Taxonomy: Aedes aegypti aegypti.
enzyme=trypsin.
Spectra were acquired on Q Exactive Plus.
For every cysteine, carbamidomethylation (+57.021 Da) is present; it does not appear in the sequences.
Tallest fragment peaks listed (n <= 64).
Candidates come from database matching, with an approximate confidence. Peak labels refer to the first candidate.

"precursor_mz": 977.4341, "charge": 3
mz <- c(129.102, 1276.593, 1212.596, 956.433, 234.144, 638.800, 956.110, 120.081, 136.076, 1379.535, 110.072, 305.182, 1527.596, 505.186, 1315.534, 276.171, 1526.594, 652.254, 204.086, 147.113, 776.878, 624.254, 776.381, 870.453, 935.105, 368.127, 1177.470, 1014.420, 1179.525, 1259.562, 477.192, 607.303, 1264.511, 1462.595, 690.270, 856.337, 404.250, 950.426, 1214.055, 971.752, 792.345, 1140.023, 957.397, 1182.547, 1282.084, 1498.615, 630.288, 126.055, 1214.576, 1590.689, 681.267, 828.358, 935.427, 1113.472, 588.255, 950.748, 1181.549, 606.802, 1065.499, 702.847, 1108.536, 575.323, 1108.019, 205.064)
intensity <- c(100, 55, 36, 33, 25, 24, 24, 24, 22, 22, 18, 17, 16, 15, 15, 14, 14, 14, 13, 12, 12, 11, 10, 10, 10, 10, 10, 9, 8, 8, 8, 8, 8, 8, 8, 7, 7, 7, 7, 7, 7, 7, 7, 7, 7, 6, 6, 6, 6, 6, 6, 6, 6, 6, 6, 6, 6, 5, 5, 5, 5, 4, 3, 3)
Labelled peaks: 147.113 y1 +K, 234.144 y2 +S, 305.182 y3 +A, 404.250 y4 +V, 1065.499 y10, 1276.593 y12 +PN, 638.800 y12(2+), 702.847 y13(2+) +K, 776.381 y14(2+) +F, 1140.023 y21(2+), 1282.084 y23(2+) +HF, 205.064 b2 +M[Oxidation]G, 368.127 b3 +Y, 505.186 b4 +H, 652.254 b5 +F, 856.337 b7 +GF, 957.397 b8 +T, 1014.420 b9 +G, 1177.470 b10 +Y, 1264.511 b11 +S, 1379.535 b12 +D, 690.270 b12(2+), 1526.594 b13 +F, 129.102 y1-H2O, 1212.596 y12-CH4SO, 1259.562 y12-NH3, 606.802 y12-CH4SO(2+), 630.288 y12-NH3(2+), 950.426 y17-NH3(2+), 1108.019 y21-CH4SO(2+), 588.255 b5-CH4SO, 792.345 b7-CH4SO, 1113.472 b10-CH4SO, 1315.534 b12-CH4SO, 681.267 b12-H2O(2+), 1462.595 b13-CH4SO, 1590.689 b14-CH4SO, 477.192 a4, 1498.615 a13, 971.752 precursor-NH3(3+), 276.171 FK internal, 110.072 imm(H), 120.081 imm(F), 136.076 imm(Y), 607.303 y12-CH4SO(2+)+i, 776.878 y14(2+)+i, 1527.596 b13+i
ID: M[Oxidation]GYHFGFTGYSDFKPNTNQM[Oxidation]GNVASK
Confidence: confident, 99%
Modified residues: oxidation on M1 and oxidation on M20 | Molecular formula: C129H184N34O41S2 | Mass error: +0.2 ppm | Explained intensity: 80% | Bonds covered: 17 of 25 | Neutral mass: 2929.280 Da